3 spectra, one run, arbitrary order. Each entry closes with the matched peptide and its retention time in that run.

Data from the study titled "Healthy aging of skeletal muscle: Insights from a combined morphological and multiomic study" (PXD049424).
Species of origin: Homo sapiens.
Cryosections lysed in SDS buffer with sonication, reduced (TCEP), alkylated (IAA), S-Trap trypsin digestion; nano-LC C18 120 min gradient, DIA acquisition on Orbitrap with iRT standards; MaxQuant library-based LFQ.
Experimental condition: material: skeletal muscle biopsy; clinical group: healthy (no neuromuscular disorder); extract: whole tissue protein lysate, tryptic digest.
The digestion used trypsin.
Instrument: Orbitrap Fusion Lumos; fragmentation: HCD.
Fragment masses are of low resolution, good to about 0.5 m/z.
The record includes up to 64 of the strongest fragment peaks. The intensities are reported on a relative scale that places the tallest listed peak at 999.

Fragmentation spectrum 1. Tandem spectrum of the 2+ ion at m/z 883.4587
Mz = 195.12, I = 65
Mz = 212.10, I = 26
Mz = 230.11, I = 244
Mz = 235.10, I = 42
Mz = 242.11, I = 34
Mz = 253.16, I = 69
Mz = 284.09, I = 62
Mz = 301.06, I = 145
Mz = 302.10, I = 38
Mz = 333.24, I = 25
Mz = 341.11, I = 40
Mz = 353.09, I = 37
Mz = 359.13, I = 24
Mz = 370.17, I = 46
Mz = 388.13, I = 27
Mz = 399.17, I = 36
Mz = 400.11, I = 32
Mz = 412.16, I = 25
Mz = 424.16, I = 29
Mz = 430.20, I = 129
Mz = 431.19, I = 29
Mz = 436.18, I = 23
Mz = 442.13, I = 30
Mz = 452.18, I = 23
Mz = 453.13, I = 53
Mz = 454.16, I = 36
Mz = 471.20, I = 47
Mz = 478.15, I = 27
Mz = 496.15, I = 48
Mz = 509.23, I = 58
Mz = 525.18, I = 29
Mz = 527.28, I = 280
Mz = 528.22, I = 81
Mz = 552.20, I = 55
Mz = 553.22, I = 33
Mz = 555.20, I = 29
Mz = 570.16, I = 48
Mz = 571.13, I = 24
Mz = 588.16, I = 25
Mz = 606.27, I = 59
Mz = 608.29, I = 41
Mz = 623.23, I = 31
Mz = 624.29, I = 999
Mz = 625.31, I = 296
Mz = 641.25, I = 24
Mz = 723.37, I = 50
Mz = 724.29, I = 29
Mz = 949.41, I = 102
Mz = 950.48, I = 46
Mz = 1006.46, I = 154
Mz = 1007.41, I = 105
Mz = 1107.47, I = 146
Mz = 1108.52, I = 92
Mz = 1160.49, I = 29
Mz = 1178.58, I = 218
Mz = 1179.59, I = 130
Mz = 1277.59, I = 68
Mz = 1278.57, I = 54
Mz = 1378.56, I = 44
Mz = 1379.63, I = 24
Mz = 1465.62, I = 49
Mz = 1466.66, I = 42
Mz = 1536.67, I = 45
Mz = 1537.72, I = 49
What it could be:
1. TQASTVATGPEVPPPWK - 0.99
Marked peaks:
Mz = 195.12, I = 65, ion = n/a
Mz = 212.10, I = 26, ion = b2-H2O
Mz = 230.11, I = 244, ion = b2
Mz = 235.10, I = 42, ion = n/a
Mz = 242.11, I = 34, ion = n/a
Mz = 253.16, I = 69, ion = n/a
Mz = 284.09, I = 62, ion = b3-NH3
Mz = 301.06, I = 145, ion = b3
Mz = 302.10, I = 38, ion = n/a
Mz = 333.24, I = 25, ion = y2
Mz = 341.11, I = 40, ion = n/a
Mz = 353.09, I = 37, ion = n/a
Mz = 359.13, I = 24, ion = n/a
Mz = 370.17, I = 46, ion = b4-H2O
Mz = 388.13, I = 27, ion = b4
Mz = 399.17, I = 36, ion = n/a
Mz = 400.11, I = 32, ion = n/a
Mz = 412.16, I = 25, ion = y3-H2O
Mz = 424.16, I = 29, ion = n/a
Mz = 430.20, I = 129, ion = y3
Mz = 431.19, I = 29, ion = y3 13C
Mz = 436.18, I = 23, ion = n/a
Mz = 442.13, I = 30, ion = n/a
Mz = 452.18, I = 23, ion = n/a
Mz = 453.13, I = 53, ion = n/a
Mz = 454.16, I = 36, ion = n/a
Mz = 471.20, I = 47, ion = b5-H2O
Mz = 478.15, I = 27, ion = n/a
Mz = 496.15, I = 48, ion = n/a
Mz = 509.23, I = 58, ion = y4-H2O
Mz = 525.18, I = 29, ion = n/a
Mz = 527.28, I = 280, ion = y4
Mz = 528.22, I = 81, ion = y4 13C
Mz = 552.20, I = 55, ion = n/a
Mz = 553.22, I = 33, ion = n/a
Mz = 555.20, I = 29, ion = n/a
Mz = 570.16, I = 48, ion = b6-H2O
Mz = 571.13, I = 24, ion = n/a
Mz = 588.16, I = 25, ion = b6
Mz = 606.27, I = 59, ion = y5-H2O
Mz = 608.29, I = 41, ion = n/a
Mz = 623.23, I = 31, ion = n/a
Mz = 624.29, I = 999, ion = y5
Mz = 625.31, I = 296, ion = y5 13C
Mz = 641.25, I = 24, ion = b7-H2O
Mz = 723.37, I = 50, ion = y6
Mz = 724.29, I = 29, ion = y6 13C
Mz = 949.41, I = 102, ion = y8
Mz = 950.48, I = 46, ion = y8 13C
Mz = 1006.46, I = 154, ion = y9
Mz = 1007.41, I = 105, ion = y9 13C
Mz = 1107.47, I = 146, ion = y10
Mz = 1108.52, I = 92, ion = y10 13C
Mz = 1160.49, I = 29, ion = y11-H2O
Mz = 1178.58, I = 218, ion = y11
Mz = 1179.59, I = 130, ion = y11 13C
Mz = 1277.59, I = 68, ion = y12
Mz = 1278.57, I = 54, ion = y12 13C
Mz = 1378.56, I = 44, ion = n/a
Mz = 1379.63, I = 24, ion = n/a
Mz = 1465.62, I = 49, ion = y14
Mz = 1466.66, I = 42, ion = y14 13C
Mz = 1536.67, I = 45, ion = y15
Mz = 1537.72, I = 49, ion = y15 13C
RT (min): 47.0

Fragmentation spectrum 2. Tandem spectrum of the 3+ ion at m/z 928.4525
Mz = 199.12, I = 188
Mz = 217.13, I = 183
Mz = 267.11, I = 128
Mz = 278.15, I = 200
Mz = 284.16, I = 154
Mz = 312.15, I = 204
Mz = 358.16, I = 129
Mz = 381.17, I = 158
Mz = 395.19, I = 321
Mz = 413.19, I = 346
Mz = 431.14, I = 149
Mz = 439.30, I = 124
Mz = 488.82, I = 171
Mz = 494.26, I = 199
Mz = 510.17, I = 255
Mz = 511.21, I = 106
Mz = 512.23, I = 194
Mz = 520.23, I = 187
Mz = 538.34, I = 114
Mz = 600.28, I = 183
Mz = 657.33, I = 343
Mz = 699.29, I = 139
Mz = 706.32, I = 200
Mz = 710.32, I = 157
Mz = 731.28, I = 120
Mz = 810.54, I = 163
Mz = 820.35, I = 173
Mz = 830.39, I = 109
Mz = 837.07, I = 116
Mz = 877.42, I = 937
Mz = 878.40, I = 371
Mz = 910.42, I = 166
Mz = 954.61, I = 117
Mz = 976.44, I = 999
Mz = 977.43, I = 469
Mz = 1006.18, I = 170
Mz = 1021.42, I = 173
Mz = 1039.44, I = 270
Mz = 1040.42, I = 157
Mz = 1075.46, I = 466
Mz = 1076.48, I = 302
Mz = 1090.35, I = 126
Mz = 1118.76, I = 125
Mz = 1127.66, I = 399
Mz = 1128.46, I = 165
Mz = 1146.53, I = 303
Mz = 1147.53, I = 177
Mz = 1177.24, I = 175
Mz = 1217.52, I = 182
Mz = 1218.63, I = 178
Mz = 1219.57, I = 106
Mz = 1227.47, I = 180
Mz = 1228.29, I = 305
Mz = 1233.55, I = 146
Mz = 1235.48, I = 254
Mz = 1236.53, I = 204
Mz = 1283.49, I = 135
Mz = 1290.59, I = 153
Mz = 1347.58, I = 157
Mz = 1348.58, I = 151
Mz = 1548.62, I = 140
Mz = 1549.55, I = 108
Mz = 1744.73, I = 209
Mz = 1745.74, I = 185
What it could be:
1. ESITVGWHEPVSNGGSAVVGYHLEMK - 0.99
Marked peaks:
Mz = 199.12, I = 188, ion = b2-H2O
Mz = 217.13, I = 183, ion = b2
Mz = 267.11, I = 128, ion = n/a
Mz = 278.15, I = 200, ion = y2
Mz = 284.16, I = 154, ion = n/a
Mz = 312.15, I = 204, ion = b3-H2O
Mz = 358.16, I = 129, ion = n/a
Mz = 381.17, I = 158, ion = n/a
Mz = 395.19, I = 321, ion = n/a
Mz = 413.19, I = 346, ion = b4-H2O
Mz = 431.14, I = 149, ion = b4
Mz = 439.30, I = 124, ion = y7 2+
Mz = 488.82, I = 171, ion = y8 2+
Mz = 494.26, I = 199, ion = n/a
Mz = 510.17, I = 255, ion = n/a
Mz = 511.21, I = 106, ion = n/a
Mz = 512.23, I = 194, ion = b5-H2O
Mz = 520.23, I = 187, ion = y4
Mz = 538.34, I = 114, ion = y9 2+
Mz = 600.28, I = 183, ion = n/a
Mz = 657.33, I = 343, ion = y5
Mz = 699.29, I = 139, ion = n/a
Mz = 706.32, I = 200, ion = n/a
Mz = 710.32, I = 157, ion = b13-NH3 2+ or b13-H2O 2+
Mz = 731.28, I = 120, ion = y14 2+
Mz = 810.54, I = 163, ion = b16-H2O 2+
Mz = 820.35, I = 173, ion = y6
Mz = 830.39, I = 109, ion = n/a
Mz = 837.07, I = 116, ion = n/a
Mz = 877.42, I = 937, ion = y7
Mz = 878.40, I = 371, ion = y7 13C
Mz = 910.42, I = 166, ion = b8
Mz = 954.61, I = 117, ion = n/a
Mz = 976.44, I = 999, ion = y8
Mz = 977.43, I = 469, ion = y8 13C
Mz = 1006.18, I = 170, ion = y19 2+
Mz = 1021.42, I = 173, ion = b9-H2O
Mz = 1039.44, I = 270, ion = b9
Mz = 1040.42, I = 157, ion = b9 13C
Mz = 1075.46, I = 466, ion = y9
Mz = 1076.48, I = 302, ion = y9 13C
Mz = 1090.35, I = 126, ion = n/a
Mz = 1118.76, I = 125, ion = n/a
Mz = 1127.66, I = 399, ion = y21 2+
Mz = 1128.46, I = 165, ion = n/a
Mz = 1146.53, I = 303, ion = y10
Mz = 1147.53, I = 177, ion = y10 13C
Mz = 1177.24, I = 175, ion = y22 2+
Mz = 1217.52, I = 182, ion = b11-H2O
Mz = 1218.63, I = 178, ion = n/a
Mz = 1219.57, I = 106, ion = n/a
Mz = 1227.47, I = 180, ion = y23 2+
Mz = 1228.29, I = 305, ion = n/a
Mz = 1233.55, I = 146, ion = y11
Mz = 1235.48, I = 254, ion = b11
Mz = 1236.53, I = 204, ion = b11 13C
Mz = 1283.49, I = 135, ion = n/a
Mz = 1290.59, I = 153, ion = y12
Mz = 1347.58, I = 157, ion = y13
Mz = 1348.58, I = 151, ion = y13 13C
Mz = 1548.62, I = 140, ion = y15
Mz = 1549.55, I = 108, ion = y15 13C
Mz = 1744.73, I = 209, ion = y17
Mz = 1745.74, I = 185, ion = y17 13C
RT (min): 53.7

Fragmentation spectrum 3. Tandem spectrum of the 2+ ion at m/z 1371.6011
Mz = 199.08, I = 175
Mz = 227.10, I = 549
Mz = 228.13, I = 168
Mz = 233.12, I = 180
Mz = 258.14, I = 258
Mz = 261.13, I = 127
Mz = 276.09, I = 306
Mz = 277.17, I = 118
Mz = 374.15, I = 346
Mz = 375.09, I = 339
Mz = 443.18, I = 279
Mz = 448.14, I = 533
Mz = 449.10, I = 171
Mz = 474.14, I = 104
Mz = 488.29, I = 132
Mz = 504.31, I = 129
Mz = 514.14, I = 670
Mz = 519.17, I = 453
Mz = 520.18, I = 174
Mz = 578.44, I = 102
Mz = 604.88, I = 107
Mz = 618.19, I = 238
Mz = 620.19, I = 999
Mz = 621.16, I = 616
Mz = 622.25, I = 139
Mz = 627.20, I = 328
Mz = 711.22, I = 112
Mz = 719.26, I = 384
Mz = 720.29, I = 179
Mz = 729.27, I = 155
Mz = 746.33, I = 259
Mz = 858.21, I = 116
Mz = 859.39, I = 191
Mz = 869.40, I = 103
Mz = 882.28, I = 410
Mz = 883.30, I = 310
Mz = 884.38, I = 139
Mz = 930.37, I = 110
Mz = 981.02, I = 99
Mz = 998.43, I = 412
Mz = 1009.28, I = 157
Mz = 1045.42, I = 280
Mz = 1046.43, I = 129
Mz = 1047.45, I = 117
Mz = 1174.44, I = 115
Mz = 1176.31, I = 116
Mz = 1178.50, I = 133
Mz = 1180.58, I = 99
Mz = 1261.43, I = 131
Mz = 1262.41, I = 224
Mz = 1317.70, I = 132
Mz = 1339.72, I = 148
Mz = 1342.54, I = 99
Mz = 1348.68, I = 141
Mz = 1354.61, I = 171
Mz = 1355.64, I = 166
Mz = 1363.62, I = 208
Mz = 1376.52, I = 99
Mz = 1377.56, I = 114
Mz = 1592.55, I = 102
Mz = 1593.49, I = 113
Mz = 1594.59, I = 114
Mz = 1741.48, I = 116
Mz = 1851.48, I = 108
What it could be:
1. ILFINNC[Carbamidomethyl]QM[Oxidation]TDDSEYYVTAGDEK - 0.99
Marked peaks:
Mz = 199.08, I = 175, ion = a2
Mz = 227.10, I = 549, ion = b2
Mz = 228.13, I = 168, ion = n/a
Mz = 233.12, I = 180, ion = n/a
Mz = 258.14, I = 258, ion = y2-H2O
Mz = 261.13, I = 127, ion = n/a
Mz = 276.09, I = 306, ion = y2
Mz = 277.17, I = 118, ion = n/a
Mz = 374.15, I = 346, ion = b3
Mz = 375.09, I = 339, ion = n/a
Mz = 443.18, I = 279, ion = n/a
Mz = 448.14, I = 533, ion = y4
Mz = 449.10, I = 171, ion = y4 13C
Mz = 474.14, I = 104, ion = n/a
Mz = 488.29, I = 132, ion = n/a
Mz = 504.31, I = 129, ion = n/a
Mz = 514.14, I = 670, ion = n/a
Mz = 519.17, I = 453, ion = y5
Mz = 520.18, I = 174, ion = y5 13C
Mz = 578.44, I = 102, ion = n/a
Mz = 604.88, I = 107, ion = n/a
Mz = 618.19, I = 238, ion = n/a
Mz = 620.19, I = 999, ion = y6
Mz = 621.16, I = 616, ion = n/a
Mz = 622.25, I = 139, ion = n/a
Mz = 627.20, I = 328, ion = n/a
Mz = 711.22, I = 112, ion = n/a
Mz = 719.26, I = 384, ion = y7
Mz = 720.29, I = 179, ion = y7 13C
Mz = 729.27, I = 155, ion = n/a
Mz = 746.33, I = 259, ion = y13 2+
Mz = 858.21, I = 116, ion = b7-NH3
Mz = 859.39, I = 191, ion = n/a
Mz = 869.40, I = 103, ion = n/a
Mz = 882.28, I = 410, ion = y8
Mz = 883.30, I = 310, ion = n/a
Mz = 884.38, I = 139, ion = n/a
Mz = 930.37, I = 110, ion = n/a
Mz = 981.02, I = 99, ion = n/a
Mz = 998.43, I = 412, ion = n/a
Mz = 1009.28, I = 157, ion = n/a
Mz = 1045.42, I = 280, ion = y9
Mz = 1046.43, I = 129, ion = y9 13C
Mz = 1047.45, I = 117, ion = n/a
Mz = 1174.44, I = 115, ion = y10
Mz = 1176.31, I = 116, ion = n/a
Mz = 1178.50, I = 133, ion = n/a
Mz = 1180.58, I = 99, ion = n/a
Mz = 1261.43, I = 131, ion = y11
Mz = 1262.41, I = 224, ion = n/a
Mz = 1317.70, I = 132, ion = n/a
Mz = 1339.72, I = 148, ion = n/a
Mz = 1342.54, I = 99, ion = n/a
Mz = 1348.68, I = 141, ion = n/a
Mz = 1354.61, I = 171, ion = n/a
Mz = 1355.64, I = 166, ion = n/a
Mz = 1363.62, I = 208, ion = n/a
Mz = 1376.52, I = 99, ion = y12
Mz = 1377.56, I = 114, ion = n/a
Mz = 1592.55, I = 102, ion = y14
Mz = 1593.49, I = 113, ion = y14 13C
Mz = 1594.59, I = 114, ion = n/a
Mz = 1741.48, I = 116, ion = n/a
Mz = 1851.48, I = 108, ion = n/a
RT (min): 63.0